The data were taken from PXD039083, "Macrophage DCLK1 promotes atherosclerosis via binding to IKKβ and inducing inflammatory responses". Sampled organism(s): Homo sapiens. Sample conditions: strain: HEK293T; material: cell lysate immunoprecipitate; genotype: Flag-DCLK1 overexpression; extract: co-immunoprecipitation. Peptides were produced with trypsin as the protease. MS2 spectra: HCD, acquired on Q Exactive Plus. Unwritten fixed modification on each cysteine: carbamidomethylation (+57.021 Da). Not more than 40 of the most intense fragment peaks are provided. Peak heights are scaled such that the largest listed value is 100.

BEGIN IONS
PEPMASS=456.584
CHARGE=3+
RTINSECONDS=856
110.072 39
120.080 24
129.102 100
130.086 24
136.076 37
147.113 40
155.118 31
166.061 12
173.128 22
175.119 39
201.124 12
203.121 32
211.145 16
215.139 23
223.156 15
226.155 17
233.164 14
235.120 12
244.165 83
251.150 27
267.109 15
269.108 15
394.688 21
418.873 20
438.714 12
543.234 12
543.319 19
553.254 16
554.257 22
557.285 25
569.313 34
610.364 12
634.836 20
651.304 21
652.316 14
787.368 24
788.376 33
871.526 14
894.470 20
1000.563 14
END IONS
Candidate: VMHETVKDLAPK 99%
Modified residues: none
Chemical formula: C60H102N16O18S
Monoisotopic mass: 1366.7279 Da
Bond coverage: 7 of 11
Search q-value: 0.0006
Protein match: Hexokinase-2 (HK2, P52789)
Position in protein: 874-885
Neutral mass: 1366.730 Da
Order taken from the database: T5-K7, D8-A10
Fragment ions: 129.10 y1-H2O, 244.17 y2, 147.11 y1, 110.07 Imm-H, 569.31 y10++, 203.12 a2, 130.09 y1-NH3, 634.84 y11++, 543.32 y5, 226.16 y2-H2O, 871.53 y8, 1000.56 y9